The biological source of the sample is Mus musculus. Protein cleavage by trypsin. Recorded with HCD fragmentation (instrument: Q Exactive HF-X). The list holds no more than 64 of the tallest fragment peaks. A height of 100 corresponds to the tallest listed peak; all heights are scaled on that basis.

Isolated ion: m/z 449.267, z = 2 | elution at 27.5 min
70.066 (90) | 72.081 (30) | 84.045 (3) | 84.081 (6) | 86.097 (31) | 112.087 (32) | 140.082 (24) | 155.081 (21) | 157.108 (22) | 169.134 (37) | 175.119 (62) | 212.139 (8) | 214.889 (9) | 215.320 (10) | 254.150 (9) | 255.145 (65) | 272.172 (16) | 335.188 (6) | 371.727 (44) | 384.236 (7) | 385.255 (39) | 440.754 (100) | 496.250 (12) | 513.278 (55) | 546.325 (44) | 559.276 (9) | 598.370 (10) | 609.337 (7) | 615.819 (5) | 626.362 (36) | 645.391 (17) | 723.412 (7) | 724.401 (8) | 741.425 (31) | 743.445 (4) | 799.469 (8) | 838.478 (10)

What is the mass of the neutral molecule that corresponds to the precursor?
The value is 896.519 Da, the product of (m/z − 1.00728) and 2.

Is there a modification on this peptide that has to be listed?
No.

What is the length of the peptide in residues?
Length: 7 residues.

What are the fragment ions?
175.119 → y1 +R
272.172 → y2 +P
385.255 → y3 +L
741.425 → y6 +NLE
384.236 → b3 +RNL
513.278 → b4 +E
626.362 → b5 +L
723.412 → b6 +P
157.108 → y1-H2O
255.145 → y2-NH3
724.401 → y6-NH3
496.250 → b4-NH3
609.337 → b5-NH3
598.370 → a5
440.754 → p-NH3 2+
70.066 → imm. P
84.045 → imm. E-H2O
86.097 → imm. L/I
112.087 → imm. R-NH3

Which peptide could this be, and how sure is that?
RNLELPR, probability 0.99

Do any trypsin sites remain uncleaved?
Cleavage did not occur after R1; the total is 1.

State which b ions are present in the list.
b3, b4, b5 and b6.

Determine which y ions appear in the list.
y1, y2, y3 and y6.

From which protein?
LIM domain and actin-binding protein 1 (Lima1, Q9ERG0), residues 255 to 261.